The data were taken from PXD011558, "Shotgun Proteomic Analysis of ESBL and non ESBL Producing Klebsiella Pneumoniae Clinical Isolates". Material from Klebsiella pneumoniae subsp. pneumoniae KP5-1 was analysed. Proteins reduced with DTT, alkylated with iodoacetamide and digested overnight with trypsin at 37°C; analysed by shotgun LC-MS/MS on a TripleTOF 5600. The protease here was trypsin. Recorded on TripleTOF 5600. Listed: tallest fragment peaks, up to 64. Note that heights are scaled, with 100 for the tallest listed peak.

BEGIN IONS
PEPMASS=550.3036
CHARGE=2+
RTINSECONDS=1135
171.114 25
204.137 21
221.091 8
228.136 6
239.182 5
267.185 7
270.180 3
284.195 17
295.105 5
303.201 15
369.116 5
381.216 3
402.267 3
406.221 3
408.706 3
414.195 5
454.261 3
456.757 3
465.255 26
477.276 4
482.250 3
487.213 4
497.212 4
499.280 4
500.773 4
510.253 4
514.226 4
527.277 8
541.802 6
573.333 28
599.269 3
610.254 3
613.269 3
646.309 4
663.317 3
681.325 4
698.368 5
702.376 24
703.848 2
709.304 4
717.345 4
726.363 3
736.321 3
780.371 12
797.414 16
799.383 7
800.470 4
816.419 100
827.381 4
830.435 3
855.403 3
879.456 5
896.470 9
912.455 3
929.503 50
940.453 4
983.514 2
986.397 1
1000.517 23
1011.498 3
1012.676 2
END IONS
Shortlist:
- VAINEGNVVGK (99%)
Mods: none | Intensity explained: 71% | Bonds covered: 8 of 10 | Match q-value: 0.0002 | Order not shown by the fragments: G6-N7, G10-K11
Explained peaks: 171.114 -> b2, 204.137 -> y2, 228.136 -> internal IN, 284.195 -> b3, 303.201 -> y3, 381.216 -> b4-NH3, 402.267 -> y4, 414.195 -> internal INEG, 465.255 -> y9 2+, 499.280 -> y5-NH3, 500.773 -> y10 2+, 510.253 -> b5-NH3, 527.277 -> b5, 541.802 -> precursor-NH3 2+, 573.333 -> y6, 681.325 -> b7-NH3, 702.376 -> y7, 797.414 -> b8, 799.383 -> y8-NH3, 816.419 -> y8, 879.456 -> b9-NH3, 896.470 -> b9, 929.503 -> y9, 983.514 -> y10-NH3